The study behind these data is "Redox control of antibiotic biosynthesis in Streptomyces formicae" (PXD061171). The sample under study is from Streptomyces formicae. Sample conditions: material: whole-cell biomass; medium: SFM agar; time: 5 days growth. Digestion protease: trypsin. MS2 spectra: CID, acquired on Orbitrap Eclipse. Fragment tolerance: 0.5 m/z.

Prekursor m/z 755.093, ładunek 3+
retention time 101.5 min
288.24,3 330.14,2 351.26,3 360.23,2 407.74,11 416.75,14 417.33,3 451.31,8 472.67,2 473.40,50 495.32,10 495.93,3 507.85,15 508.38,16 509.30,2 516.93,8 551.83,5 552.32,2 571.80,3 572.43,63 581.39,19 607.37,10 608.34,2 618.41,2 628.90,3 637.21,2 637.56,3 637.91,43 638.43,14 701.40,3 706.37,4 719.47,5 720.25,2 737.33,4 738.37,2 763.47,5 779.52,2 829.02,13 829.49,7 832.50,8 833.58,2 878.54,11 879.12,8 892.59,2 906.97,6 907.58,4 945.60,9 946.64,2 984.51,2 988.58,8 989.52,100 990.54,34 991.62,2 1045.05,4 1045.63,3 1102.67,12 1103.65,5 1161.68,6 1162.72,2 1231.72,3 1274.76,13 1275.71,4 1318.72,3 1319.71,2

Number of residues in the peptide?
It contains 19 residues.

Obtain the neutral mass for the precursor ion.
Neutral mass = 3 × (m/z − 1.00728) = 2262.257 Da.

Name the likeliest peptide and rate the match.
[TMTpro]-GGAQTLLSELPEGVVGYLR
Conf.: firm

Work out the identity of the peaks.
* 288.24 = y2
* 416.75 = b6++
* 451.31 = y3
* 473.40 = b7++
* 495.32 = y9++
* 508.38 = y4
* 509.30 = y4 iso1
* 551.83 = y10++
* 572.43 = b9-H2O++
* 581.39 = b9++
* 607.37 = y5
* 608.34 = y5 iso1
* 618.41 = b4
* 628.90 = b10-H2O++
* 637.91 = b10++
* 701.40 = b5-H2O
* 706.37 = y6
* 719.47 = b5
* 763.47 = y7
* 779.52 = b13++
* 829.02 = b14++
* 832.50 = b6
* 833.58 = b6 iso1
* 878.54 = b15++ or y16-H2O++
* 892.59 = y8
* 906.97 = b16++
* 945.60 = b7
* 946.64 = b7 iso1
* 988.58 = b17++
* 989.52 = y9
* 990.54 = y9 iso1
* 1045.05 = b18++
* 1102.67 = y10
* 1103.65 = y10 iso1
* 1161.68 = b9
* 1162.72 = b9 iso1
* 1231.72 = y11
* 1274.76 = b10
* 1275.71 = b10 iso1
* 1318.72 = y12
* 1319.71 = y12 iso1